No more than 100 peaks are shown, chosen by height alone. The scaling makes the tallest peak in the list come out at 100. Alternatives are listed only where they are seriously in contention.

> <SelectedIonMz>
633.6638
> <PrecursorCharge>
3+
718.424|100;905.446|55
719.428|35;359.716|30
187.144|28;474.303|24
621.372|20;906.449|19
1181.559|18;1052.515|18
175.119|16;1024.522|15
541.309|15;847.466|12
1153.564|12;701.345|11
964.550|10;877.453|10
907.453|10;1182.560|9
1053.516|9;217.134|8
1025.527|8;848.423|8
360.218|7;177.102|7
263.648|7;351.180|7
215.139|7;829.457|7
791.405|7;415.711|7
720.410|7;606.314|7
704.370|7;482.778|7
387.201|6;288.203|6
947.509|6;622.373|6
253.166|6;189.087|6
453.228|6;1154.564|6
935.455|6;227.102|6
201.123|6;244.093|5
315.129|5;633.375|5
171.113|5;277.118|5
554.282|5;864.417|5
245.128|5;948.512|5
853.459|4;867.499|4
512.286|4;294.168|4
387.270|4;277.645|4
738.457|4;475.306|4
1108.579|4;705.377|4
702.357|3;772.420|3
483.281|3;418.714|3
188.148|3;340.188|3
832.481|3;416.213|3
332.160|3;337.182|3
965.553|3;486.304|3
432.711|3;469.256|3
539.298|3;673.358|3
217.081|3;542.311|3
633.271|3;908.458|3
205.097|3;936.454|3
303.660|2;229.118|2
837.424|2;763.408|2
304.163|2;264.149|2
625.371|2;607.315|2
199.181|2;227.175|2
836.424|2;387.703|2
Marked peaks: b1 171.113; y1 175.119; int GF-CO 177.102; int GF 205.097; int PF-CO 217.134; int EP 227.102; int PF 245.128; int FE 277.118; y2 288.203; int PFS 332.160; y6++ 359.716; y6++ 13C 360.218; b6-H2O++ 387.201; y3 387.270; b6-H2O++ 13C 387.703; b7-H2O++ 415.711; b7-H2O++ 13C 416.213; b8++ 453.228; y4 474.303; y4 13C 475.306; b4 541.309; b4 13C 542.311; y5 621.372; y5 13C 622.373; b5 704.370; b5 13C 705.377; y6 718.424; y6 13C 719.428; a6 763.408; b6 791.405; y7-H2O 829.457; y7 847.466; b7 848.423; a8 877.453; b8 905.446; b8 13C 906.449; b8 13C2 907.453; b8 13C3 908.458; a9 1024.522; a9 13C 1025.527; b9 1052.515; b9 13C 1053.516; y10 1108.579; a10 1153.564; a10 13C 1154.564; b10 1181.559; b10 13C 1182.560
Leading candidate: [Carbamidomethyl]-LRVDYSGGFEPFSVLR (uncertain, 40%); or LRVD[Carbamidomethyl]YSGGFEPFSVLR (uncertain, 40%)
Protein: Double-strand break repair protein MRE11 (MRE11, P49959); Location: 365-380

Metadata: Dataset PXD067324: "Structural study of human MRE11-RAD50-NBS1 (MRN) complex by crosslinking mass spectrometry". Sample origin: Homo sapiens. Sample conditions: material: purified recombinant MRN complex with ATM and DNA; strain: Expi293F (expression host); treatment: BS3 crosslinking with 80 bp dsDNA, ATP and ATM; extract: in-gel trypsin digest. The protein sample was treated with trypsin for digestion. The data come from Orbitrap Exploris 480. Charge deconvolution was applied to those fragments whose charge was readable.